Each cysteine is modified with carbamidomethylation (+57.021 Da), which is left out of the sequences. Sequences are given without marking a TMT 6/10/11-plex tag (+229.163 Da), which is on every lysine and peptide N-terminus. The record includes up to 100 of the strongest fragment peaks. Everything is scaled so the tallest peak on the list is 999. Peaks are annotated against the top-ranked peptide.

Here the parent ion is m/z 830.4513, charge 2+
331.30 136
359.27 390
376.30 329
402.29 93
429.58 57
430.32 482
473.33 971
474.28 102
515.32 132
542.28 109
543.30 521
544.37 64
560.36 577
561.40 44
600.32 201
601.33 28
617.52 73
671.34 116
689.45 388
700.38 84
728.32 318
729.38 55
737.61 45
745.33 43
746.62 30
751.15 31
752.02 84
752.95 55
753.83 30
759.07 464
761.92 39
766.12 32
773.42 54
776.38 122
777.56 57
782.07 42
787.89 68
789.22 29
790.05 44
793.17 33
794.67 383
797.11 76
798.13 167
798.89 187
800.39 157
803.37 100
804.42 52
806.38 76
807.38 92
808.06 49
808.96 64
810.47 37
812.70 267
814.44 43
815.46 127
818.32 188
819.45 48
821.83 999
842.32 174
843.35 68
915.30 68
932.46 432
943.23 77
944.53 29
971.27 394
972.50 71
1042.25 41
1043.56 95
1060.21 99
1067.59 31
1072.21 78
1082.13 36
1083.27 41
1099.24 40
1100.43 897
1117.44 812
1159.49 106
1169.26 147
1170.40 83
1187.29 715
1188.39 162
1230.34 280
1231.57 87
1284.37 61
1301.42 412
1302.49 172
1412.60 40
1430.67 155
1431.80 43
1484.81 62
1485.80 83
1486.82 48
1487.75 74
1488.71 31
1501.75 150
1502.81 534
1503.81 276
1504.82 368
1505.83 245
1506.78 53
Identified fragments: 376.30 [y1 +K], 473.33 [y2 +P], 560.36 [y3 +S], 689.45 [y4 +E], 818.32 [y5 +E], 932.46 [y6 +N], 1117.44 [y8 +GQ], 1301.42 [y10 +AL], 359.27 [b1 +E], 430.32 [b2 +A], 543.30 [b3 +L], 600.32 [b4 +G], 728.32 [b5 +Q], 842.32 [b6 +N], 971.27 [b7 +E], 1100.43 [b8 +E], 1187.29 [b9 +S], 542.28 [y3-H2O], 671.34 [y4-H2O], 800.39 [y5-H2O], 1043.56 [y7-NH3], 331.30 [a1], 402.29 [a2], 515.32 [a3], 700.38 [a5], 814.44 [a6], 821.83 [prec-H2O++], 474.28 [y2 iso1], 544.37 [b3 iso1], 561.40 [y3 iso1], 601.33 [b4 iso1], 729.38 [b5 iso1], 819.45 [y5 iso1], 843.35 [b6 iso1], 1188.39 [b9 iso1], 1302.49 [y10 iso1]
Putative peptide: EALGQNEESPK (0.99)
Modified residues: only the fixed ones
Molecular formula: C65[13C]8H120N16[15N]2O25
Theoretical neutral mass: 1658.8881 Da
Precursor mass error: -0.0 ppm
Protein: tRNA endonuclease ANKZF1 (ANKZF1, Q9H8Y5)
Protein positions: 390-400
Precursor neutral mass: 1658.888 Da
Order not shown by the fragments: none

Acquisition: Sample organism: Homo sapiens. Experimental condition: run type: fraction series; material: hiPSC-derived pancreatic endocrine cells and adult pancreatic islets (mixed in TMT pool); extract: basic pH reversed-phase peptide fraction. The peptides result from digestion with trypsin. Instrument: Orbitrap Fusion, CID. Expect fragment mass errors of up to 0.5 m/z.